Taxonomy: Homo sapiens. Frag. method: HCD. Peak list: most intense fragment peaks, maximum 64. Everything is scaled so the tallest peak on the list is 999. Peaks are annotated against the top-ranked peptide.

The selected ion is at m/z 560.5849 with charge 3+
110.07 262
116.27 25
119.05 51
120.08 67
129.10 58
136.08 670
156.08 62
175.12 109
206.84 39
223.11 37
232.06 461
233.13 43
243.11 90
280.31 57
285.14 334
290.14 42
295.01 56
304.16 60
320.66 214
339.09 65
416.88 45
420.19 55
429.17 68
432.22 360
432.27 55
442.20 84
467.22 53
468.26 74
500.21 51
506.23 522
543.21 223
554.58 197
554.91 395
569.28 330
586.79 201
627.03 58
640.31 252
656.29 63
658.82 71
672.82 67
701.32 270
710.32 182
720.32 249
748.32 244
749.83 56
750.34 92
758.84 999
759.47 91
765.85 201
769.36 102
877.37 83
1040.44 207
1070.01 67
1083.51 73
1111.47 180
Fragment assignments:
ion	m/z
y1 +R	175.12
y2 +E	304.16
y3 +Q	432.22
y4 +H	569.28
y4^2	285.14
y5 +A	640.31
y5^2	320.66
y6 +E	769.36
y11^2	710.32
y12^2 +P	758.84
y12^3	506.23
b6	748.32
b8 +YE	1040.44
b9 +A	1111.47
a2	233.13
parent-18^3	554.58
parent-17^3	554.91
immonium H	110.07
immonium Y	136.08
Leading candidate: YPSRDEYEAHQER
Confidence in the match: 0.99
Other candidates: none
Formula: C71H102N22O26; Calculated mass: 1678.7336 Da; Protein match: E3 ubiquitin-protein ligase RING2 (RNF2, Q99496); Measured neutral mass: 1678.733 Da